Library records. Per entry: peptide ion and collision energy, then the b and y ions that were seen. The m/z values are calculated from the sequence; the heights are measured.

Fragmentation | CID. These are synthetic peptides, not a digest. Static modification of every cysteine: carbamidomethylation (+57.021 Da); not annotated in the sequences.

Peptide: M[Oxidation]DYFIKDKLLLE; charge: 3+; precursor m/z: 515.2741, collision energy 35
148.060|6 "y1"
261.145|11 "y2"
263.070|6 "b2"
308.207|1 "y5²⁺"
374.229|1 "y3"
407.694|1 "b6²⁺"
426.133|12 "b3"
429.768|16 "y7²⁺"
465.207|2 "b7²⁺"
529.255|1 "b8²⁺"
559.845|8 "y9²⁺"
573.201|8 "b4"
585.797|5 "b9²⁺"
615.408|4 "y5"
641.376|42 "y10²⁺"
642.339|24 "b10²⁺"
686.285|9 "b5"
698.881|100 "b11²⁺"
698.890|100 "y11²⁺"
730.435|14 "y6"
814.380|1 "b6"
858.529|5 "y7"
929.407|1 "b7"
971.614|9 "y8"
1057.502|1 "b8"
1118.682|1 "y9"
1170.586|1 "b9"
1283.670|1 "b10"

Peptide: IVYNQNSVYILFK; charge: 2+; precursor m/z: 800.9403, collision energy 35
294.181|13 "y2"
376.223|3 "b3"
407.265|22 "y3"
435.260|1 "y7²⁺"
490.266|4 "b4"
492.282|1 "y8²⁺"
520.349|11 "y4"
556.311|2 "y9²⁺"
613.332|5 "y10²⁺"
618.325|7 "b5"
683.413|23 "y5"
694.864|100 "y11²⁺"
732.367|4 "b6"
744.398|16 "y12²⁺"
782.481|21 "y6"
819.400|1 "b7"
869.513|18 "y7"
918.468|4 "b8"
983.556|31 "y8"
1081.531|4 "b9"
1111.615|16 "y9"
1194.615|13 "b10"
1225.658|23 "y10"
1307.699|9 "b11"
1388.721|19 "y11"
1454.768|4 "b12"
1487.789|1 "y12"

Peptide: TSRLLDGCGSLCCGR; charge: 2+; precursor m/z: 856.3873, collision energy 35
345.188|2 "b3"
372.206|1 "b7²⁺"
392.171|1 "y3"
405.173|1 "y7²⁺"
452.221|1 "b8²⁺"
458.272|2 "b4"
480.732|1 "b9²⁺"
485.189|1 "y8²⁺"
524.248|1 "b10²⁺"
552.202|2 "y4"
571.213|3 "y10²⁺"
571.356|3 "b5"
665.286|2 "y5"
684.297|2 "y12²⁺"
686.383|84 "b6"
743.405|2 "b7"
752.318|1 "y6"
762.347|2 "y13²⁺"
769.331|1 "b14²⁺"
805.863|2 "y14²⁺"
809.339|6 "y7"
903.435|1 "b8"
960.457|1 "b9"
969.370|2 "y8"
1026.391|100 "y9"
1047.489|2 "b10"
1141.418|5 "y10"
1160.573|2 "b11"
1254.502|6 "y11"
1320.604|2 "b12"
1367.586|3 "y12"
1480.634|1 "b13"
1537.656|1 "b14"

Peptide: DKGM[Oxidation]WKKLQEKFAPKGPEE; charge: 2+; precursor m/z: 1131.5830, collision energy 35
374.156|2 "y3"
431.177|5 "y4"
448.186|1 "b4"
559.272|5 "y5"
566.288|1 "y10²⁺"
566.303|1 "b9²⁺"
630.317|1 "y11²⁺"
634.265|2 "b5"
656.325|55 "y6"
727.362|20 "y7"
762.360|7 "b6"
768.406|1 "b12²⁺"
803.924|3 "b13²⁺"
852.451|1 "b14²⁺"
874.430|12 "y8"
890.455|4 "b7"
907.994|7 "y15²⁺"
916.498|21 "b15²⁺"
945.009|8 "b16²⁺"
981.511|5 "y16²⁺"
993.535|3 "b17²⁺"
1002.525|22 "y9"
1003.539|10 "b8"
1010.022|26 "y17²⁺"
1058.056|50 "b18²⁺"
1074.070|100 "y18²⁺"
1131.568|1 "y10"
1131.598|1 "b9"
1259.627|8 "y11"
1260.641|10 "b10"
1372.711|19 "y12"
1388.735|6 "b11"
1500.806|19 "y13"
1535.804|7 "b12"
1606.841|32 "b13"
1628.901|7 "y14"
1703.894|1 "b14"
1814.980|3 "y15"
1831.989|2 "b15"
1889.010|1 "b16"
1962.015|1 "y16"

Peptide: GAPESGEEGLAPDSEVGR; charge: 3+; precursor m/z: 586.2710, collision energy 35
175.119|1 "y1"
226.119|1 "b3"
232.140|2 "y2"
274.145|1 "y5²⁺"
331.209|6 "y3"
355.161|1 "b4"
380.185|100 "y7²⁺"
415.704|26 "y8²⁺"
442.193|1 "b5"
460.251|3 "y4"
472.246|2 "y9²⁺"
499.215|3 "b6"
500.757|10 "y10²⁺"
547.283|8 "y5"
565.278|5 "y11²⁺"
628.257|2 "b7"
629.799|3 "y12²⁺"
658.310|1 "y13²⁺"
662.310|6 "y6"
757.300|2 "b8"
759.363|67 "y7"
766.347|2 "y15²⁺"
814.874|4 "y16²⁺"
830.400|7 "y8"
850.392|1 "y17²⁺"
927.405|13 "b10"
943.484|1 "y9"
998.443|29 "b11"
1000.506|4 "y10"
1095.495|1 "b12"
1210.522|1 "b13"

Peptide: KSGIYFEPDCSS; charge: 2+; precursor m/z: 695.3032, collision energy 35
216.134|1 "b2"
273.156|1 "b3"
353.113|3 "y3"
386.240|11 "b4"
413.211|1 "b7²⁺"
468.139|1 "y4"
519.251|1 "b9²⁺"
549.303|17 "b5"
565.192|98 "y5"
599.266|9 "b10²⁺"
642.782|34 "b11²⁺"
696.372|1 "b6"
825.414|100 "b7"
841.303|15 "y7"
922.467|2 "b8"
1004.367|17 "y8"
1037.494|10 "b9"
1117.451|1 "y9"
1174.472|1 "y10"
1197.525|13 "b10"
1261.504|1 "y11"
1284.557|1 "b11"

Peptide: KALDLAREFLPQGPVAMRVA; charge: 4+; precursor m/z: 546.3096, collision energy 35
157.115|1 "b3²⁺"
173.116|1 "y3²⁺"
189.123|1 "y2"
200.139|1 "b2"
238.636|1 "y4²⁺"
271.171|1 "b5²⁺"
274.155|2 "y5²⁺"
306.689|1 "b6²⁺"
313.223|1 "b3"
323.689|1 "y6²⁺"
345.224|4 "y3"
384.740|1 "b7²⁺"
386.561|1 "b10³⁺"
400.726|25 "y8²⁺"
428.250|1 "b4"
449.261|1 "b8²⁺"
464.755|1 "y9²⁺"
476.265|25 "y4"
513.282|17 "y10²⁺"
522.795|3 "b9²⁺"
524.289|11 "y14³⁺"
541.334|1 "b5"
545.979|1 "b15³⁺"
547.302|2 "y5"
569.824|30 "y11²⁺"
579.338|39 "b10²⁺"
612.372|1 "b6"
613.338|3 "b17³⁺"
627.864|3 "b11²⁺"
643.358|1 "y12²⁺"
646.370|9 "y6"
685.379|1 "y19³⁺"
691.893|38 "b12²⁺"
698.394|9 "b19³⁺"
707.879|1 "y13²⁺"
720.404|100 "b13²⁺"
743.423|15 "y7"
768.473|1 "b7"
768.930|1 "b14²⁺"
800.445|12 "y8"
818.464|13 "b15²⁺"
821.448|1 "y15²⁺"
853.983|3 "b16²⁺"
897.515|1 "b8"
919.503|1 "b17²⁺"
928.503|1 "y9"
935.504|1 "y17²⁺"
997.554|1 "b18²⁺"
1025.556|1 "y10"
1027.564|1 "y19²⁺"
1044.584|1 "b9"
1157.668|2 "b10"
1254.720|1 "b11"
1414.751|1 "y13"

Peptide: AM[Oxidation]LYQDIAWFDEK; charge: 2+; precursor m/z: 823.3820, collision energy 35
276.155|10 "y2"
332.164|22 "b3"
391.182|22 "y3"
398.187|1 "y6²⁺"
495.227|17 "b4"
512.243|1 "y8²⁺"
538.251|82 "y4"
576.272|1 "y9²⁺"
623.286|14 "b5"
657.804|1 "y10²⁺"
714.346|5 "y11²⁺"
724.330|90 "y5"
738.313|17 "b6"
787.863|12 "y12²⁺"
795.367|100 "y6"
851.397|29 "b7"
908.451|25 "y7"
922.434|43 "b8"
1023.478|55 "y8"
1108.513|63 "b9"
1151.537|70 "y9"
1255.582|29 "b10"
1314.600|55 "y10"
1370.609|14 "b11"
1427.684|53 "y11"
1499.651|8 "b12"
1574.720|1 "y12"